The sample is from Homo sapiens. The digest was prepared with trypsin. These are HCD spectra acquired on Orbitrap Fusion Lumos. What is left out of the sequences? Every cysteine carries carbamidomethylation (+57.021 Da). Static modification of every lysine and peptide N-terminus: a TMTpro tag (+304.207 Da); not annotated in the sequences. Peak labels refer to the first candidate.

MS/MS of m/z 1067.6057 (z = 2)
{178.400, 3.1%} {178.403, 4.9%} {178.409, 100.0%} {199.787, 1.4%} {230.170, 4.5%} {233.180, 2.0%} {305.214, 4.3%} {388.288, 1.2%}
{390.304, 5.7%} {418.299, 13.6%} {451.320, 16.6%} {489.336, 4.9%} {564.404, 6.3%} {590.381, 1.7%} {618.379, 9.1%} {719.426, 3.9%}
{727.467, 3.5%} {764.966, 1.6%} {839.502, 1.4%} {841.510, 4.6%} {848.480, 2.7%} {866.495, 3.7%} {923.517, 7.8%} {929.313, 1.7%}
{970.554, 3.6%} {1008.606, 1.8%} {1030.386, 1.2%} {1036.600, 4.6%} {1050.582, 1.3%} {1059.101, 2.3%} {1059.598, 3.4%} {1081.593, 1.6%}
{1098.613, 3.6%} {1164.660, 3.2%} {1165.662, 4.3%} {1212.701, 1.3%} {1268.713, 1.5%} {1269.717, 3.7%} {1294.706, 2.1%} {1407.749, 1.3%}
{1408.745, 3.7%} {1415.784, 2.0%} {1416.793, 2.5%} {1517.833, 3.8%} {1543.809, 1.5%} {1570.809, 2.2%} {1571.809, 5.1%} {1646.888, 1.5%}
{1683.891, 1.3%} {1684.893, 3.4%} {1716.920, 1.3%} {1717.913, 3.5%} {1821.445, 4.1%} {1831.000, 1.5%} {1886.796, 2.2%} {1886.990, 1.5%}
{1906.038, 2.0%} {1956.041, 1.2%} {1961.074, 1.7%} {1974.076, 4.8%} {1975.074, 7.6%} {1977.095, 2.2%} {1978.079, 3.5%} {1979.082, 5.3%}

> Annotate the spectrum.
mz,ion
451.320,y1
564.404,y2
727.467,y3
841.510,y4
970.554,y5
1098.613,y6
1268.713,y8
1415.784,y9
1716.920,y12
418.299,b1
489.336,b2
618.379,b3
719.426,b4
866.495,b5
923.517,b6
1036.600,b7
1164.660,b8
1407.749,b10
1570.809,b11
1683.891,b12
1081.593,y6-17
848.480,b5-18
390.304,a1
590.381,a3
1008.606,a7
1059.101,prec-17(2+)
305.214,cleaved tag
1059.598,prec-17(2+)+i
1165.662,b8+i
1416.793,y9+i

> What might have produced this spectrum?
IAETFGLQENYIK
Confidence: very strong
Runners-up: none